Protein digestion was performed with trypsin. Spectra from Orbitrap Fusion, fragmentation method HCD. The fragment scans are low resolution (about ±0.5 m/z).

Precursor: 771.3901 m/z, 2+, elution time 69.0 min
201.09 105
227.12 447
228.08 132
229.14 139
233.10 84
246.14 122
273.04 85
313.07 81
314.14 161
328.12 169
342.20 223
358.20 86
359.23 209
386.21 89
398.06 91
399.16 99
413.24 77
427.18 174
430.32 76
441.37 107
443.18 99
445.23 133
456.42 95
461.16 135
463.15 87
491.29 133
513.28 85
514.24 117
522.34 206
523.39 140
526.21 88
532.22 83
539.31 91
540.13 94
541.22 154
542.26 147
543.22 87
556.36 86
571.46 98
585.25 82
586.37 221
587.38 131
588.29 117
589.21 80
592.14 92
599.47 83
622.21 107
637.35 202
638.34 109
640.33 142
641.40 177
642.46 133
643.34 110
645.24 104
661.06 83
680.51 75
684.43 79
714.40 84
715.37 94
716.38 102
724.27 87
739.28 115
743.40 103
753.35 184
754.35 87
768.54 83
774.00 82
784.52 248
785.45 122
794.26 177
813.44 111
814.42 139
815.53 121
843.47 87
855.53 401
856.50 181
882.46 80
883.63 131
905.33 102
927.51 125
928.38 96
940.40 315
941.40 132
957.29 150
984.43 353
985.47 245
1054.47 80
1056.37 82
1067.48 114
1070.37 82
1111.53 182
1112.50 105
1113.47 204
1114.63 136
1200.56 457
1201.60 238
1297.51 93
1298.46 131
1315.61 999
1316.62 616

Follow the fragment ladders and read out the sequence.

For precursor m/z 771.3901 and charge 2+: neutral mass 1540.766 Da.

In the y series, reading runs from the C-terminus and begins at water plus a proton (19.018):
y2 246.14: +227.12 = a gap that may be A + R, or K/Q + V, or L/I + N (this step gives no order)
y3 359.23: +113.09 = L/I
y4 522.34: +163.11 = Y
y5 637.35: +115.01 = D
y6 784.52: +147.17 = F
y7 855.53: +71.01 = A
y8 984.43: +128.90 = E
y9 1113.47: +129.04 = E
y10 1200.56: +87.09 = S
y11 1315.61: +115.05 = D
Intact peptide (MH+) less the final y ion: 226.16 = a gap that may be E + P, or L/I + L/I (this step gives no order)

b-ion series, N-terminus onward, starting at 1.007 (a proton):
b2 227.12: +226.11 = a gap that may be E + P, or L/I + L/I (this step gives no order)
b3 342.20: +115.08 = D
b? 905.33: +563.13 = a gap, left open

Reading, N- to C-terminus: [gap 226.11]DSEEAFDYL[gap 227.12] (unresolved stretches are given as masses). L stands for leucine or isoleucine, which have the same mass.

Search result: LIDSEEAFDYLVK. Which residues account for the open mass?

226.11 Da is LI, whose residues add up to 226.168.
227.12 Da is VK, whose residues add up to 227.163.
The peptide's calculated mass is 1540.766 Da.

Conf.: secure, 99%
Peak identities: 1315.61 is y11, 1316.62 is y11 isotope, 1200.56 is y10, 227.12 is b2, 855.53 is y7, 984.43 is y8, 784.52 is y6, 985.47 is y8 isotope, 1201.60 is y10 isotope, 342.20 is b3, 359.23 is y3, 522.34 is y4, 1113.47 is y9, 637.35 is y5, 856.50 is y7 isotope, 314.14 is a3, 229.14 is y2-NH3, 1114.63 is y9 isotope, 785.45 is y6 isotope, 246.14 is y2, 638.34 is y5 isotope, 905.33 is b8